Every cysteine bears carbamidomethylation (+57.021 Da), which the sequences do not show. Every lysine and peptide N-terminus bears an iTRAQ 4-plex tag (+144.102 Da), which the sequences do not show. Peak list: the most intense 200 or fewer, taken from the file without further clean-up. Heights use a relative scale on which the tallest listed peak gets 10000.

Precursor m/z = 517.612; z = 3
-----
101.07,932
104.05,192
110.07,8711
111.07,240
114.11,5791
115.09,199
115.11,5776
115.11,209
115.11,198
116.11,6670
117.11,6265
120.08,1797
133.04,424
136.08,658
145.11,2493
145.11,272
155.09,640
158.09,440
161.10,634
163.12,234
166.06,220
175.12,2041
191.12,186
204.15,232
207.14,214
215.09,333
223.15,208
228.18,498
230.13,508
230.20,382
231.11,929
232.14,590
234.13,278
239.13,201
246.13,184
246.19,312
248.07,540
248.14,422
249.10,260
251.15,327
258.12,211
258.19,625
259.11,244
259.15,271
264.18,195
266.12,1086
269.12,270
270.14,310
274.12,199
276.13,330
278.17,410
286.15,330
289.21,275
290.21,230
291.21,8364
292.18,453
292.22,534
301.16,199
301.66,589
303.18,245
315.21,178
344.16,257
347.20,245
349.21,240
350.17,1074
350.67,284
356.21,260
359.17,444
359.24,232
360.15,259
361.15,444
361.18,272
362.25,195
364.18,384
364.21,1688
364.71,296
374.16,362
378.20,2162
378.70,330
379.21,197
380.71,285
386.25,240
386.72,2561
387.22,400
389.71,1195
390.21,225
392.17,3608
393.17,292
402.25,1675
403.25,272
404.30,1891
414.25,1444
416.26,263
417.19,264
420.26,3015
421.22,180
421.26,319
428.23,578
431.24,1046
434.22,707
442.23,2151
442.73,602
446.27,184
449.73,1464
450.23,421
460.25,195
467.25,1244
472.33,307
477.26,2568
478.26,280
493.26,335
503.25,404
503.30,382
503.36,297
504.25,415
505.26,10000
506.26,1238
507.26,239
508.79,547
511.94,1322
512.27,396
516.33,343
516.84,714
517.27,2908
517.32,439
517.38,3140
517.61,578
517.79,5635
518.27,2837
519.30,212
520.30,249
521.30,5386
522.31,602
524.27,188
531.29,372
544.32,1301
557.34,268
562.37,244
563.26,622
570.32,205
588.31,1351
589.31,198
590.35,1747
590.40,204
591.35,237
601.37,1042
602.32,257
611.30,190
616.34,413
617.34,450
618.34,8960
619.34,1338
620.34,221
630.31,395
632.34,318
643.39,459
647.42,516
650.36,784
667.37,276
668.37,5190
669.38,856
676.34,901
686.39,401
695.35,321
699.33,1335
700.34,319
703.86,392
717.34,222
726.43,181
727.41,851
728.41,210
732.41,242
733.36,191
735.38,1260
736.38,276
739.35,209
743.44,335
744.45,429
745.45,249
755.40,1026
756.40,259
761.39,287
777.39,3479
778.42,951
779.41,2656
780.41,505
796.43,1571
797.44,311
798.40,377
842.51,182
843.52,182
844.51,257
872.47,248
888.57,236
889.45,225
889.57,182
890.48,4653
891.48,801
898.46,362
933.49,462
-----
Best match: SCLLHQFTEK
P(correct): 99%
PTMs: only the fixed ones
Chemical formula: C63[13C]6H111N17[15N]2O19S
Monoisotopic mass: 1549.8166 Da
Matched intensity: 60%
Species: Mus musculus
Measured neutral mass: 1549.814 Da
Order taken from the database: none
Peak assignments: {"101.07": "immonium Q", "110.07": "immonium H", "111.07": "immonium H+i", "114.11": "tag reporter", "115.11": "tag reporter", "115.11": "tag reporter", "115.11": "tag reporter", "116.11": "tag reporter", "117.11": "tag reporter", "120.08": "immonium F", "133.04": "immonium C(cam)", "145.11": "whole tag", "204.15": "a1", "223.15": "int LH-28", "232.14": "b1", "246.13": "int CL-28", "248.14": "int QF-28", "251.15": "int LH", "266.12": "int HQ", "274.12": "int CL", "276.13": "int QF", "291.21": "y1", "292.22": "y1+i", "364.18": "a2", "374.16": "b2-18", "378.20": "b5^2", "378.70": "b5^2+i", "379.21": "int LHQ", "389.71": "y5-18^2", "390.21": "y5-18^2+i", "392.17": "b2", "393.17": "b2+i", "402.25": "y2-18", "403.25": "y2-18+i", "420.26": "y2", "421.26": "y2+i", "442.23": "b6^2", "442.73": "b6^2+i", "467.25": "y6^2", "477.26": "a3", "478.26": "a3+i", "503.30": "y3-18", "505.26": "b3", "506.26": "b3+i", "511.94": "precursor-17^3", "512.27": "precursor-17^3+i", "517.61": "precursor^3", "521.30": "y3", "522.31": "y3+i", "524.27": "int CLLH", "590.35": "a4", "591.35": "a4+i", "618.34": "b4", "619.34": "b4+i", "620.34": "b4+2i", "650.36": "y4-18", "668.37": "y4", "669.38": "y4+i", "727.41": "a5", "728.41": "a5+i", "755.40": "b5", "756.40": "b5+i", "778.42": "y5-18", "779.41": "y5-17", "780.41": "y5-17+i", "796.43": "y5", "797.44": "y5+i", "933.49": "y6"}

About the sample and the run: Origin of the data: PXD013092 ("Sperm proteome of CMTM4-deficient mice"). Sampled organism(s): Mus musculus. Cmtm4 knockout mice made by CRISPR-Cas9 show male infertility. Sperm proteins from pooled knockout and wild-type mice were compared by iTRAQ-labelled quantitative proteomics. The sample: material: sperm; itraq mix: Cmtm4 knockout and wild type. The proteins had been digested by trypsin. MS used: Q Exactive.